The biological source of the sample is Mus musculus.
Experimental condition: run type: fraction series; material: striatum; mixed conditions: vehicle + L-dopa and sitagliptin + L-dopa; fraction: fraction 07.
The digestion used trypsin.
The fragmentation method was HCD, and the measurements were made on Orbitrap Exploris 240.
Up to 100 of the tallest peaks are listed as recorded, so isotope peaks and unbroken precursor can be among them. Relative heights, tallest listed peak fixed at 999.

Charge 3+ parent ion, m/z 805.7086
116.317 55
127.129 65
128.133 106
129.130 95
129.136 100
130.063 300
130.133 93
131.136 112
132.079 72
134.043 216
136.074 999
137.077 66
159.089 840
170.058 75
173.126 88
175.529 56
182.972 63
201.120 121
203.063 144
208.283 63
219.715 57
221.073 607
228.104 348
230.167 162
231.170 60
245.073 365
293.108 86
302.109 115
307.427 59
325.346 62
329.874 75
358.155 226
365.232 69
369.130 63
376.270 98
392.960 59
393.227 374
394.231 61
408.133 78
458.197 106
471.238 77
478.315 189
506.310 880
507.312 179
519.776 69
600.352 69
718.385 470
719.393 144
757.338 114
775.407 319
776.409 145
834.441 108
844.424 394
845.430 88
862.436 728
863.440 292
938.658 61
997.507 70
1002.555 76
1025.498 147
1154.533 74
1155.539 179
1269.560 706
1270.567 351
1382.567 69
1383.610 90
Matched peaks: 134.043 y1; 221.073 y2; 393.227 b1; 506.310 b2; 718.385 b4; 775.407 b5; 862.436 b6; 1025.498 b7; 1154.533 b8; 1269.560 b9; 203.063 y2-H2O; 844.424 b6-H2O; 365.232 a1; 478.315 a2; 834.441 a6; 997.507 a7; 173.126 int(IS-CO); 201.120 int(IS); 245.073 int(ED); 293.108 int(YE); 302.109 int(DW); 358.155 int(DEL); 408.133 int(YED); 458.197 int(DWGV); 471.238 int(DELI); 136.074 immonium Y; 159.089 immonium W; 230.167 cleaved tag; 127.129 reporter; 128.133 reporter; 129.130 reporter; 129.136 reporter; 130.133 reporter; 131.136 reporter; 137.077 immonium Y M+1; 231.170 cleaved tag M+1; 394.231 b1 M+1; 507.312 b2 M+1; 719.393 b4 M+1; 776.409 b5 M+1; 845.430 b6-H2O M+1; 863.440 b6 M+1; 1270.567 b9 M+1
Best match: (tmt)-YLPDGSYEDWGVDELIISD (0.99)
Modified residues: a TMT 6/10/11-plex tag on the N-terminus | Formula: C107[13C]4H160N21[15N]O38 | Backbone bonds with an ion: 10 of 18 | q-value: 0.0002 | Source protein: DNA-directed RNA polymerases I, II, and III subunit RPABC2 (Polr2f, P61219) | Residues: 109-127 | Protein's organism: Mus musculus | Precursor neutral mass: 2414.104 Da